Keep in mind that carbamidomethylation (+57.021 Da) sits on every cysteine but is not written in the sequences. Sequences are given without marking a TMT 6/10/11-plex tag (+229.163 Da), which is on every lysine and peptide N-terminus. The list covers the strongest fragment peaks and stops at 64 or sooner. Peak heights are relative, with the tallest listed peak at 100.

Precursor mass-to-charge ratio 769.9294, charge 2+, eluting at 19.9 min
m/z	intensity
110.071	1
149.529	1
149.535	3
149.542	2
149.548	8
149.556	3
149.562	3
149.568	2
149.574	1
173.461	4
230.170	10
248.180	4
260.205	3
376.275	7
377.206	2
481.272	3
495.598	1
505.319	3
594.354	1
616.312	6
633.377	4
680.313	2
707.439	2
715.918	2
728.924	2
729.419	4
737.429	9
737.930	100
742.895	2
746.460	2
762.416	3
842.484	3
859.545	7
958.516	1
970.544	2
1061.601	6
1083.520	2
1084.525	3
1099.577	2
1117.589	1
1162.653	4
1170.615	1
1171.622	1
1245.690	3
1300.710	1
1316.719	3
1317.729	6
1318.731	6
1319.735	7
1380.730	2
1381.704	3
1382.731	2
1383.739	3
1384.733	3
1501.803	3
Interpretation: M(+15.99)TSDLIQEK (90%)
PTMs: oxidation on M1
Molecular formula: C60[13C]8H117N13[15N]2O22S
Bonds covered: 7 of 8
Organism: Homo sapiens
Residues whose order the peaks leave open: S3-D4
Assignments:
m/z 737.930: p-CH4SO++
m/z 230.170: intact tag
m/z 376.275: y(1)
m/z 859.545: y(5)
m/z 1061.601: y(7)
m/z 616.312: b(4)-CH4SO
m/z 633.377: y(3)
m/z 1162.653: y(8)
m/z 505.319: y(2)
m/z 842.484: b(6)-CH4SO
m/z 1099.577: b(8)-CH4SO
m/z 746.460: y(4)
m/z 377.206: b(1)
m/z 970.544: b(7)-CH4SO
m/z 680.313: b(4)

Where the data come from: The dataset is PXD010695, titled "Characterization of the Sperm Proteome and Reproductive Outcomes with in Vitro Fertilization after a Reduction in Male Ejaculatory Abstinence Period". Sample organism: Homo sapiens. Recorded for this sample: material: sperm from semen; clinical group: normal. Enzymatic digestion was performed using trypsin. The instrument was Orbitrap Fusion, and the fragmentation method was HCD.